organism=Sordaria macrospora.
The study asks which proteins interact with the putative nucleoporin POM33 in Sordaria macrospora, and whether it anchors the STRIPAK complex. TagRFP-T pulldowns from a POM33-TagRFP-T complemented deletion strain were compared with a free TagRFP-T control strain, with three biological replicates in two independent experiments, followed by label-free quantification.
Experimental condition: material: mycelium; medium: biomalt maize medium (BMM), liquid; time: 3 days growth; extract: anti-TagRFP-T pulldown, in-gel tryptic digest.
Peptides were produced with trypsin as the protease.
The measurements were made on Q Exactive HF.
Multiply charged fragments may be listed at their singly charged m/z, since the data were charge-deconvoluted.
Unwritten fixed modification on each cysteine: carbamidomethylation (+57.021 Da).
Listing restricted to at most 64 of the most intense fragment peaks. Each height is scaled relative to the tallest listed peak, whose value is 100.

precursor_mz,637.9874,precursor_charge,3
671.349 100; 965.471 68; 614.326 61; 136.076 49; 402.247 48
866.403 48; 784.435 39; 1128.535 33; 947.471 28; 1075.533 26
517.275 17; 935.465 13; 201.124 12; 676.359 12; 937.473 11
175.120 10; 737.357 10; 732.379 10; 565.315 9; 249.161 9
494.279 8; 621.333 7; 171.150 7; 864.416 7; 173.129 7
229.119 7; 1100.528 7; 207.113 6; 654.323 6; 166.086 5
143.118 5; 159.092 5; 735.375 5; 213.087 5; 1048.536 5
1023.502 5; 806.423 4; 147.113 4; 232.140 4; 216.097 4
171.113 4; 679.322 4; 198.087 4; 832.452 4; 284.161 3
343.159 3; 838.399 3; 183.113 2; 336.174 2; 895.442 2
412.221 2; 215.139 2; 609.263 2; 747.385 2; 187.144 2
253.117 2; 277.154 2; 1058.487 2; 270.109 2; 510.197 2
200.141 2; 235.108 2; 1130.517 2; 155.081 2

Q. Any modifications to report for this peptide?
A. No, none.

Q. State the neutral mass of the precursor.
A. 1910.940 Da, found by subtracting 1.00728 from the m/z and multiplying the difference by 3.

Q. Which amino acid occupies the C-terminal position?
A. Arginine, written R.

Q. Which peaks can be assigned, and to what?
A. 175.12 -> y1 | 232.14 -> y2 | 402.25 -> y4 | 517.28 -> y5 | 614.33 -> y6 | 671.35 -> y7 | 336.17 -> y7^2 | 784.44 -> y8 | 494.28 -> b5 | 565.32 -> b6 | 737.36 -> b8 | 866.40 -> b9 | 965.47 -> b10 | 1128.54 -> b11 | 654.32 -> y7-NH3 | 937.47 -> a10 | 143.12 -> internal LG-CO | 155.08 -> internal GP | 171.11 -> internal LG | 201.12 -> internal EV-CO | 213.09 -> internal PD | 229.12 -> internal EV | 249.16 -> internal YL-CO | 270.11 -> internal GPD | 277.15 -> internal YL | 343.16 -> internal DGLG | 136.08 -> imm(Y)

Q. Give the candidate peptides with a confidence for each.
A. SGVIHAGDEVYLGPDGLGR (confidence 99%)